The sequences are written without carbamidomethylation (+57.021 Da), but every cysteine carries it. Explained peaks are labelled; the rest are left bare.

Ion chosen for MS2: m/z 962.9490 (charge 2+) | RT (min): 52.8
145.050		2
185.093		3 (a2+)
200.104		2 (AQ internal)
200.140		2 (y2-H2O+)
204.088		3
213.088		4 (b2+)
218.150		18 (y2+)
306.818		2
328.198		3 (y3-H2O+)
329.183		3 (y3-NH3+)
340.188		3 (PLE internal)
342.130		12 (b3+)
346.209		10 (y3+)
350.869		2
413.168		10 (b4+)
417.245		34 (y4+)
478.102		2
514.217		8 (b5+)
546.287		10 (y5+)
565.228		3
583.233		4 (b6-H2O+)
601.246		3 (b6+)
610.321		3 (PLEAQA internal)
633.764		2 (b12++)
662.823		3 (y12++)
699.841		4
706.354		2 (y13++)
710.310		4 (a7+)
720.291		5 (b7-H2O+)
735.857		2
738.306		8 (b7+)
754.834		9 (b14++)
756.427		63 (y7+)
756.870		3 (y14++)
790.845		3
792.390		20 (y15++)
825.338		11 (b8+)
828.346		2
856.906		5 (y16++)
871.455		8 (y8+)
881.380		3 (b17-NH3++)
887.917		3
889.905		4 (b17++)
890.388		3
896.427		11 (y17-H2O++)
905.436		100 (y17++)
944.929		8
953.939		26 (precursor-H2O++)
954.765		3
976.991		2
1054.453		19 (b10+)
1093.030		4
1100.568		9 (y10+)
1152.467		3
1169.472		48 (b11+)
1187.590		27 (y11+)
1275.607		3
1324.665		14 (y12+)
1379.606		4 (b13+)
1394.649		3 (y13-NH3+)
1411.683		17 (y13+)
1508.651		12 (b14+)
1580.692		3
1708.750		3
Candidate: DPEATSHSTQDPLEAQAK, probability 0.99
Mods: none; Precursor error: +1.3 ppm; Matched intensity: 91%; Bond coverage: 16 of 17; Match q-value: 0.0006; Organism: Mus musculus; Measured neutral mass: 1923.883 Da

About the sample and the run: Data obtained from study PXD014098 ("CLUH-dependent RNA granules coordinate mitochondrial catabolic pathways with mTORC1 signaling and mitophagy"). The origin of the sample is Mus musculus. Experimental condition: material: primary hepatocytes; genotype: liver-specific Cluh knockout. Cleaved with trypsin. MS2 spectra: HCD, acquired on Q Exactive.